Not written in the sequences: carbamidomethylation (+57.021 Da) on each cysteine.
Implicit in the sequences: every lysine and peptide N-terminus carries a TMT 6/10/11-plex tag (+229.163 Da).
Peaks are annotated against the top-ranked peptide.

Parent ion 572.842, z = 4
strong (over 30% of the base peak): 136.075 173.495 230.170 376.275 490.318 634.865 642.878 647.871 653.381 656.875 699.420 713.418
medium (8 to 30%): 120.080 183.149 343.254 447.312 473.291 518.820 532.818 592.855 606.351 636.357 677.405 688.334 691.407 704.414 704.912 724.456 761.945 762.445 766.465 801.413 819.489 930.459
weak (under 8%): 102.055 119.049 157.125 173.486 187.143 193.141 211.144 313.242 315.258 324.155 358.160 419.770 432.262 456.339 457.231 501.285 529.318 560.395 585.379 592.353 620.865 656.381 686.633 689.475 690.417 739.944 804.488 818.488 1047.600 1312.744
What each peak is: 376.28 [y1] | 490.32 [y2] | 653.38 [y3] | 766.47 [y4] | 432.26 [y5(2+)] | 343.25 [b1] | 456.34 [b2] | 585.38 [b3] | 419.77 [b5(2+)] | 532.82 [b7(2+)] | 606.35 [b8(2+)] | 1312.74 [b9] | 656.88 [b9(2+)] | 713.42 [b10(2+)] | 761.95 [b11(2+)] | 818.49 [b12(2+)] | 473.29 [y2-NH3] | 636.36 [y3-NH3] | 724.46 [b4-NH3] | 1047.60 [b7-NH3] | 647.87 [b9-H2O(2+)] | 704.41 [b10-H2O(2+)] | 315.26 [a1] | 183.15 [LP-CO internal] | 211.14 [LP internal] | 324.16 [PPE internal] | 102.06 [imm(E)] | 120.08 [imm(F)] | 136.08 [imm(Y)] | 230.17 [whole tag] | 704.91 [b10-H2O(2+) isotope] | 762.45 [b11(2+) isotope]
Rank 1: LLERPPEFTLPLYNK
Confidence: 0.99
Not ruled out: n/a
Mods: only the fixed ones
Calculated monoisotopic mass: 2287.3346 Da
Bonds covered: 12 of 14
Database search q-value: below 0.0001
Neutral mass: 2287.339 Da
Order taken from the database: R4-P5, P6-E7

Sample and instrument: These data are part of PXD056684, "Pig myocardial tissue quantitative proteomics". Material from Sus scrofa domesticus was analysed. Recorded for this sample: strain: Large White; material: myocardial tissue. Digested with trypsin. The fragmentation method was HCD, and the measurements were made on Orbitrap Fusion.